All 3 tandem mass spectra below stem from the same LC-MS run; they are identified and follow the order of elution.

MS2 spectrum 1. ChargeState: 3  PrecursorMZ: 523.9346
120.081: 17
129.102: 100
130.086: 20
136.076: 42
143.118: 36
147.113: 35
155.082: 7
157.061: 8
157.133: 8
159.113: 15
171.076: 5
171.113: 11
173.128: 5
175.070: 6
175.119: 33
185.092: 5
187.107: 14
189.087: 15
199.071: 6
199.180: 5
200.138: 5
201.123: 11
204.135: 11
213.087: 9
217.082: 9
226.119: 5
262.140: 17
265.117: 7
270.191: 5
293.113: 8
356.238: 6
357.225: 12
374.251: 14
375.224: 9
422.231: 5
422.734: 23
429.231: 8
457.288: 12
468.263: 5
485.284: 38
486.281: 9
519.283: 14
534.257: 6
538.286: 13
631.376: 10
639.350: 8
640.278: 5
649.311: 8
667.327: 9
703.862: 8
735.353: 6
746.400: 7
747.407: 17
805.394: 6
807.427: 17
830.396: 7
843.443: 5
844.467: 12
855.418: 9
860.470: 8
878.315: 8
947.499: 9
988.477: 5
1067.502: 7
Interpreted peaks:
ion	m/z
y1 +K	147.113
y2 +D	262.140
y3 +L	375.224
y4 +Y	538.286
y5 +E	667.327
y6 +Y	830.396
y8 +GT	988.477
b2 +RL	270.191
b3 +S	357.225
b4 +Q	485.284
b6 +PG	639.350
y1-H2O	129.102
y1-NH3	130.086
y5-H2O	649.311
y9-H2O	1067.502
y9-H2O^2	534.257
b4-NH3	468.263
a4	457.288
Y immonium	136.076
First choice: RLSQPGTYEYLDK, near certain
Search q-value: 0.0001

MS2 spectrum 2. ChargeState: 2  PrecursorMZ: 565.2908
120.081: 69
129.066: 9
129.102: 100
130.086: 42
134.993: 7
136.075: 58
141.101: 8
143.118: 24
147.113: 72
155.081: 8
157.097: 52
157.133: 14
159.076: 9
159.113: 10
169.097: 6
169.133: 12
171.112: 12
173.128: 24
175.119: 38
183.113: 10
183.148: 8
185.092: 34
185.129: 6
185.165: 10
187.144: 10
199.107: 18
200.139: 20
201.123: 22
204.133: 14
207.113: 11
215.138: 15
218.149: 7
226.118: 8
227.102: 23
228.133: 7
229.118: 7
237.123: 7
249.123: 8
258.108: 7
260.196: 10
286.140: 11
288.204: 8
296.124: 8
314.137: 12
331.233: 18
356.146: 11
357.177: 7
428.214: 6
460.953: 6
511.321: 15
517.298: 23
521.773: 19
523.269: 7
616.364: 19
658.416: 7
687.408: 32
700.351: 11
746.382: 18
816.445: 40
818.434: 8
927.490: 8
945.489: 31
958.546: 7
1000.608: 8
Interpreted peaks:
ion	m/z
y1 +K	147.113
y2 +I	260.196
y3 +A	331.233
y5 +AD	517.298
y6 +V	616.364
y7 +A	687.408
y8 +E	816.445
y9 +E	945.489
y10^2 +P	521.773
b2 +SP	185.092
b3 +E	314.137
y1-H2O	129.102
y1-NH3	130.086
y9-H2O	927.490
b3-H2O	296.124
a2	157.097
a3	286.140
ADA internal	258.108
PEE internal	356.146
AVAD internal	357.177
First choice: SPEEAVADAIK, near certain
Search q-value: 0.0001

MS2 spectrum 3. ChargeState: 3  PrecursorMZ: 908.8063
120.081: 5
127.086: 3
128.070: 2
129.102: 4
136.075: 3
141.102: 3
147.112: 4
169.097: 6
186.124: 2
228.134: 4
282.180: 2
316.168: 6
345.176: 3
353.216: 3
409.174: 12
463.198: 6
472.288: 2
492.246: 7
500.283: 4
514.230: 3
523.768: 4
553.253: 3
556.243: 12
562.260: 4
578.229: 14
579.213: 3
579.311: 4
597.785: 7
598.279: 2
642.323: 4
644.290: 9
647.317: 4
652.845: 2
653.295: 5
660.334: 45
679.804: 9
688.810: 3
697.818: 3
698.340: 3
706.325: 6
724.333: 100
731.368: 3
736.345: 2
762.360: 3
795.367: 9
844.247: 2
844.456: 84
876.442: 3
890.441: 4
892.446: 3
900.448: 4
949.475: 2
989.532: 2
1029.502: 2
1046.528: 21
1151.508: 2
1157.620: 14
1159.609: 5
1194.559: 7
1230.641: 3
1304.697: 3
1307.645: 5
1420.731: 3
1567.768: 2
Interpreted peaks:
ion	m/z
y1 +K	147.112
y8	876.442
y9 +I	989.532
y11 +PA	1157.620
y11^2	579.311
y12 +F	1304.697
y12^2	652.845
b9^2	562.260
b10 +A	1194.559
b10^2	597.785
b11 +L	1307.645
b12 +L	1420.731
b13 +F	1567.768
y1-H2O	129.102
b2-NH3^2	127.086
b9-H2O^2	553.253
F immonium	120.081
Y immonium	136.075
First choice: RLYQM[+15.9949]QETGALLFPAINVNDSVTK, very likely
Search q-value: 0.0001
Taxon: Arabidopsis thaliana

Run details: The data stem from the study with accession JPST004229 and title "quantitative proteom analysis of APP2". Sample organism: Arabidopsis thaliana. Enzymatic digestion was performed using trypsin. Fragment spectra were generated by HCD and measured on Orbitrap Exploris 480.